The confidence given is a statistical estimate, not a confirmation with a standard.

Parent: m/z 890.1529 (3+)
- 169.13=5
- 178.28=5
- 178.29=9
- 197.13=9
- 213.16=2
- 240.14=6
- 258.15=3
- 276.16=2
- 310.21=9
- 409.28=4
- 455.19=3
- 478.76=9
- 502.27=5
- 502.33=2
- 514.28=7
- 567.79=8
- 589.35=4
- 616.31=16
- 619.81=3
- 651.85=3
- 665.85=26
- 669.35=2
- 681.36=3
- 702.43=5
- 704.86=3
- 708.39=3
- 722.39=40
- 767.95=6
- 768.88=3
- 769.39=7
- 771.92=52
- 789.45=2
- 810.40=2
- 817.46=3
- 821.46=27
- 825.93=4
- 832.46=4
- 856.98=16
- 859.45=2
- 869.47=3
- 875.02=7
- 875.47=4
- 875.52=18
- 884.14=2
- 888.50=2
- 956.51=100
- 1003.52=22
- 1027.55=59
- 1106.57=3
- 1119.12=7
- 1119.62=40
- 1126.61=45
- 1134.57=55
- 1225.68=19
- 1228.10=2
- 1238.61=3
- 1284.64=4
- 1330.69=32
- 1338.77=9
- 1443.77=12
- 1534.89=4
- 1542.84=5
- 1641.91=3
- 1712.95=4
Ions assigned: 169.13 (internal PV-CO), 197.13 (internal PV), 213.16 (internal VI), 258.15 (y2-H2O), 276.16 (y2), 310.21 (internal PVI), 409.28 (internal PVIV), 455.19 (internal PNNE), 478.76 (y8++), 502.27 (b10++), 502.33 (y4), 514.28 (y9++), 567.79 (b11++), 589.35 (b6), 616.31 (b12++), 665.85 (b13++), 681.36 (internal PNNELL), 702.43 (b7), 722.39 (b14++), 767.95 (y14++), 771.92 (b15++), 817.46 (b8), 821.46 (b16++), 856.98 (b17++), 859.45 (y7), 888.50 (b9), 956.51 (y8), 1003.52 (b10), 1027.55 (y9), 1106.57 (a11), 1126.61 (y10), 1134.57 (b11), 1225.68 (y11), 1330.69 (b13), 1338.77 (y12), 1443.77 (b14), 1534.89 (y14), 1542.84 (b15), 1641.91 (b16), 1712.95 (b17)
Ranking:
#1 HGPLALIDADMPVIVVAPNNELLEK (0.99)
Formula: C120H198N30O36S; Precursor error: +2.4 ppm; Bonds covered: 15 of 24; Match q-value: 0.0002; Observed mass: 2667.437 Da; Order not shown by the fragments: H1-L6, N19-E21, E24-K25

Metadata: Organism: Escherichia coli. Recorded for this sample: fraction: peptide SEC fraction 6. The sample was digested using trypsin. Instrument: Orbitrap Fusion Lumos (fragmentation by HCD).